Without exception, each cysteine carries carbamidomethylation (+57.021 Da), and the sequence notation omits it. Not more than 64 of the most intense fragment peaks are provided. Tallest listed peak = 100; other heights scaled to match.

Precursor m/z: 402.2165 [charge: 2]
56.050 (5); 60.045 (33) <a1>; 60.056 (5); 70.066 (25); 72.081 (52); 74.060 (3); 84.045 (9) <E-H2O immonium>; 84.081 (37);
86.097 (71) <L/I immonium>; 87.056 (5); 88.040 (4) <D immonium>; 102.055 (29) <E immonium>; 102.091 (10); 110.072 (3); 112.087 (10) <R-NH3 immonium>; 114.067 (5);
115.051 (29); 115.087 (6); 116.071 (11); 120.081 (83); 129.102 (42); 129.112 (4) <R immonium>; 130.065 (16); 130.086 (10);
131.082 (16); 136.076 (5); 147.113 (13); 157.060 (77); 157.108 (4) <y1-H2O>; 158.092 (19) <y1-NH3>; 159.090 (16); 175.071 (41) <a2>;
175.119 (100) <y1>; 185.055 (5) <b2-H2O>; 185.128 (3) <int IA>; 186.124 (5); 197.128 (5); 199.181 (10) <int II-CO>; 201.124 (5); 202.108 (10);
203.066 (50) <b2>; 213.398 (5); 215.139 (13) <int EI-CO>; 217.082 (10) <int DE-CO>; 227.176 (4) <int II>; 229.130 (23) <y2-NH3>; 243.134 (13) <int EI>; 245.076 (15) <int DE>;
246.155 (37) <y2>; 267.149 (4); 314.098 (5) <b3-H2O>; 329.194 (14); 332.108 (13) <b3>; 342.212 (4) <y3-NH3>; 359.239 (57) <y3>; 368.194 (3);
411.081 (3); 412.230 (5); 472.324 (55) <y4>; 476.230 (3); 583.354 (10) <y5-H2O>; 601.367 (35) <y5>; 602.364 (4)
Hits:
1. SDEIIAR (likely)
2. SDIEIAR (long shot)
The peaks leave doubt about the order of one residue pair.
Precursor neutral mass: 802.418 Da

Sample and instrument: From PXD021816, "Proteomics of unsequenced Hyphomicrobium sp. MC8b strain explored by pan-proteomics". The biological source of the sample is Hyphomicrobium sp. MC8b. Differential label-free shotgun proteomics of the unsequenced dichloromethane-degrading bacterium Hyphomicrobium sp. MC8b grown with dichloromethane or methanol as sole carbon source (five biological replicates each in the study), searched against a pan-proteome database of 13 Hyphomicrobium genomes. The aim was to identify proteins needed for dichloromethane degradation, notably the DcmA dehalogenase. Conditions of this sample: strain: MC8b; material: cells; medium: mineral minimal medium; time: exponential phase; genome: PRJEB40967. Digestion enzyme: trypsin. Spectra from Q Exactive HF.